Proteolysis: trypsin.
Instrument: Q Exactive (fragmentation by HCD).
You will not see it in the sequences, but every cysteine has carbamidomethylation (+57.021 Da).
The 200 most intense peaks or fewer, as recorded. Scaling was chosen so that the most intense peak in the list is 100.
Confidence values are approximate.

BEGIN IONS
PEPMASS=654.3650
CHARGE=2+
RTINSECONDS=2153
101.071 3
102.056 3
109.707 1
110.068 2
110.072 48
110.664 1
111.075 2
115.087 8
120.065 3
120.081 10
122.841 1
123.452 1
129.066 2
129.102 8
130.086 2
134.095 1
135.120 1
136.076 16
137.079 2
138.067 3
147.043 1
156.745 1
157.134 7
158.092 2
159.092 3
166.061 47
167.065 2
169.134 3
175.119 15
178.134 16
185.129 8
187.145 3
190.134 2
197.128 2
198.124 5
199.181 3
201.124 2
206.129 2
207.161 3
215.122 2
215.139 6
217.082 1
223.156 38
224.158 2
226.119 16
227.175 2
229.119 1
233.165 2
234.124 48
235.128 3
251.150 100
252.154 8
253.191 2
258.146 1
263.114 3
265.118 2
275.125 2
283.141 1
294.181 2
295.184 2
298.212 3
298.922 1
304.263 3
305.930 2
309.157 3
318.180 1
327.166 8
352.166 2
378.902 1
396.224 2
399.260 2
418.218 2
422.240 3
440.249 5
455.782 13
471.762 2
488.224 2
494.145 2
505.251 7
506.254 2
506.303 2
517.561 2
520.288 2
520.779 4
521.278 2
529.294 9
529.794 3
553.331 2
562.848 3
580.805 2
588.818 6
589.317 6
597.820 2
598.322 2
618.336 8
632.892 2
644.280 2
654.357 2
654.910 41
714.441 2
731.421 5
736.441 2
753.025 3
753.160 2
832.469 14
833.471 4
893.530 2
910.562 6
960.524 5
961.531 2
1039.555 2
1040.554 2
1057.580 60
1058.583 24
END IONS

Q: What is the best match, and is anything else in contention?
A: LHPQTIISGWR (firm)

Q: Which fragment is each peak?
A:
m/z 101.071: immonium Q
m/z 110.072: immonium H
m/z 111.075: immonium H isotope
m/z 158.092: y1-NH3
m/z 159.092: immonium W
m/z 175.119: y1
m/z 187.145: TI-CO internal
m/z 197.128: TI-H2O internal
m/z 198.124: PQ-CO internal
m/z 199.181: II-CO internal
m/z 201.124: IS internal
m/z 215.139: TI internal
m/z 223.156: a2
m/z 224.158: a2 isotope
m/z 226.119: PQ internal
m/z 227.175: II internal
m/z 251.150: b2
m/z 252.154: b2 isotope
m/z 258.146: ISG internal
m/z 309.157: PQT-H2O internal
m/z 327.166: PQT internal
m/z 418.218: y3
m/z 440.249: PQTI internal
m/z 471.762: y8-H2O^2
m/z 488.224: y4-NH3
m/z 505.251: y4
m/z 506.254: y4 isotope
m/z 520.288: y9-H2O^2
m/z 520.779: y9-NH3^2
m/z 521.278: y9-NH3^2 isotope
m/z 529.294: y9^2
m/z 529.794: y9^2 isotope
m/z 553.331: PQTII internal
m/z 588.818: y10-H2O^2
m/z 589.317: y10-H2O^2 isotope
m/z 597.820: y10^2
m/z 598.322: y10^2 isotope
m/z 618.336: y5
m/z 731.421: y6
m/z 832.469: y7
m/z 833.471: y7 isotope
m/z 960.524: y8
m/z 961.531: y8 isotope
m/z 1040.554: y9-NH3
m/z 1057.580: y9
m/z 1058.583: y9 isotope

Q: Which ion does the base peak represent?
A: The identity of the m/z 251.150 peak is b2: the first 2 residues (LH), charge 1+.

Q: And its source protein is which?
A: Uncharacterized protein (BOX15_Mlig016053g1, A0A267GUD8), residues 119 to 129 (other genes whose proteins hold it: 3).

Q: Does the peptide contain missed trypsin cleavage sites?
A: Missed cleavages: none.

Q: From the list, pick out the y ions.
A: y1, y3, y4, y5, y6, y7, y8, y9 and y10.